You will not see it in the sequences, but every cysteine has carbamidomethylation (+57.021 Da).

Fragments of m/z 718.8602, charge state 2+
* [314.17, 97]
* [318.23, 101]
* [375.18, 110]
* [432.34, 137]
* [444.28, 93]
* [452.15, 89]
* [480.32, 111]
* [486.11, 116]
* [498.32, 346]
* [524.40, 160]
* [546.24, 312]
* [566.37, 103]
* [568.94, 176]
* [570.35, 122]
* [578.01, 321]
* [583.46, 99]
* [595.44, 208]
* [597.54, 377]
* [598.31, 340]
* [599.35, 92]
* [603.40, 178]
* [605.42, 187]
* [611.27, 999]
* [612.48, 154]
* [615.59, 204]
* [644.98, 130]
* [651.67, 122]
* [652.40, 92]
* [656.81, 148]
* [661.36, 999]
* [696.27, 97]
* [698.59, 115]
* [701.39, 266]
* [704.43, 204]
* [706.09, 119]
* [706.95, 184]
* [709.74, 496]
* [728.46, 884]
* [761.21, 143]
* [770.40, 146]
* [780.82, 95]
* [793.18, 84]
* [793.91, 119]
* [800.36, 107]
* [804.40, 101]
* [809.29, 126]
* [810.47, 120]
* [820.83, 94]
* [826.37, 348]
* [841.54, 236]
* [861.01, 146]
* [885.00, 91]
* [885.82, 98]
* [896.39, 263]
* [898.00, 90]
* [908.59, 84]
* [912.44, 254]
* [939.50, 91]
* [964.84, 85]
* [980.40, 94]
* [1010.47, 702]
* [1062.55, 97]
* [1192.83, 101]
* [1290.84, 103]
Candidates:
  ALLEALLS(+79.97)NGGGGGK, 0.99
Mods: phosphorylation on S8; Precursor error: -0.9 ppm; Matched intensity: 46%; Bond coverage: 8 of 14; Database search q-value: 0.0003; Precursor neutral mass: 1435.706 Da; Stretches of unproven order: A1-L3, L7-S8, G12-K15
Fragment matches: y4 at 318.23, y5 at 375.18, y6 at 432.34, b5-H2O at 480.32, b5 at 498.32, y7 at 546.24, y12++ at 570.35, y13-H3PO4++ at 578.01, a6 at 583.46, b6 at 611.27, y8-NH3 at 696.27, precursor-H2O++ at 709.74, y9-H3PO4 at 728.46, y9-NH3 at 809.29, y9 at 826.37, y10-H3PO4 at 841.54, y11-H3PO4 at 912.44, y10 at 939.50, y11 at 1010.47, b10 at 1062.55

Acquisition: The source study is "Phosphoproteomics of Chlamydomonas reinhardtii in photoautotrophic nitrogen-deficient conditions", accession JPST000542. The study asks which phosphorylation events depend on the kinase TAR1 in Chlamydomonas reinhardtii under photoautotrophic nitrogen-deficient conditions with air containing 5% CO2. Wild type, the tar1-1 mutant and a third line (C1, probably a complemented line) were sampled at 0, 0.5 and 6 h, with four replicates each, for phosphoproteomics. Experimental condition: organism: Chlamydomonas reinhardtii; material: cells; genotype: tar1-1 mutant; medium: photoautotrophic, nitrogen-deficient, air with 5% CO2. Proteins were proteolysed with trypsin. What were the spectra measured on? LTQ Orbitrap. Fragments were measured at unit resolution, so match them within 0.5 m/z.